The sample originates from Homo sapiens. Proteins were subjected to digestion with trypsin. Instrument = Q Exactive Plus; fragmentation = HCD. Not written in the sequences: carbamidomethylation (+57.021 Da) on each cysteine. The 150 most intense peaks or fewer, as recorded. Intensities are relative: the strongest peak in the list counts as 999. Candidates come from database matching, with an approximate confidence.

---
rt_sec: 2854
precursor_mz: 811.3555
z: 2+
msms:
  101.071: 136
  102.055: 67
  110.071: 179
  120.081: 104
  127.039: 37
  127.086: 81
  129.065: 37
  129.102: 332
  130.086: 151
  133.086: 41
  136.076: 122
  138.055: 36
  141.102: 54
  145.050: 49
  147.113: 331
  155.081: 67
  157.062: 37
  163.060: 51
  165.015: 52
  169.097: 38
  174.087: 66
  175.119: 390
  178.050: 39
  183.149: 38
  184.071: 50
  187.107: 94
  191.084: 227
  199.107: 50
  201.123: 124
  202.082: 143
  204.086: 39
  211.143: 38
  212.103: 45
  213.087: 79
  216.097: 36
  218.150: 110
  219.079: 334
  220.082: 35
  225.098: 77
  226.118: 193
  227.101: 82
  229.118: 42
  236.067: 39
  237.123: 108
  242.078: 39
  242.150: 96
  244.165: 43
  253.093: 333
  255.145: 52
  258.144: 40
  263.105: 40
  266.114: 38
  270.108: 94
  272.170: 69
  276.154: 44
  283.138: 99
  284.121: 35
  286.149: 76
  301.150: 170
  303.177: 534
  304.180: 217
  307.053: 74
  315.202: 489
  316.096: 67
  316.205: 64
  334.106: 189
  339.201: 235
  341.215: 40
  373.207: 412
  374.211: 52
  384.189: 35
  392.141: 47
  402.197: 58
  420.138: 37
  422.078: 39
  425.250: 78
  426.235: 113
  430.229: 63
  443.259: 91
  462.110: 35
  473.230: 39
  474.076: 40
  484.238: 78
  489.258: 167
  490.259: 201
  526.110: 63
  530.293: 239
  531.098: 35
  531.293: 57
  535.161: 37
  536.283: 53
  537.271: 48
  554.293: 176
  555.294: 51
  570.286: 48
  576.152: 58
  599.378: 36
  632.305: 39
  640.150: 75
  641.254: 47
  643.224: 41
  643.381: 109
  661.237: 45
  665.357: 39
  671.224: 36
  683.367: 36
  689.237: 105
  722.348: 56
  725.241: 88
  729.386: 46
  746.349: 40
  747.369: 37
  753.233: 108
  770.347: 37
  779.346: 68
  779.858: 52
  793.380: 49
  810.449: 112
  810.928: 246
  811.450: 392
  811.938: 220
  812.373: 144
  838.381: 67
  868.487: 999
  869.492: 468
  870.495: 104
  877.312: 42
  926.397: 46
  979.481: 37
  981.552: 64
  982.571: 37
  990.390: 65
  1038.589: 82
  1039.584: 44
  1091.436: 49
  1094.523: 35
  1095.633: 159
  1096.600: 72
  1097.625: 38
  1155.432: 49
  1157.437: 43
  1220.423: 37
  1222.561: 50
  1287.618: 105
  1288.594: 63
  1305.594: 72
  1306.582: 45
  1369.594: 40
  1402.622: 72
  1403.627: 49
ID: DHM[Oxidation]QDSFLMQPEK (98%)
PTMs: oxidation on M3
Formula: C68H104N18O24S2
Calculated monoisotopic mass: 1620.6912 Da
Mass error: +3.2 ppm
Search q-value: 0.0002
Protein: Zinc finger MYM-type protein 2 (ZMYM2, Q9UBW7)
Residues the ladder does not order: D1-H2, M3-Q4, S6-F7, M9-Q10
Matched peaks:
101.071  imm Q
102.055  imm E
110.071  imm H
120.081  imm F
129.102  y(1)-H2O
130.086  y(1)-NH3
147.113  y(1)
225.098  a(2)
253.093  b(2)
258.144  y(2)-H2O
276.154  y(2)
373.207  y(3)
374.211  y(3) 13C
484.238  y(4)-NH3
632.305  y(5)
779.346  precursor-CH4SO++
877.312  b(7)
926.397  b(8)-CH4SO
979.481  y(8)
990.390  b(8)
1094.523  y(9)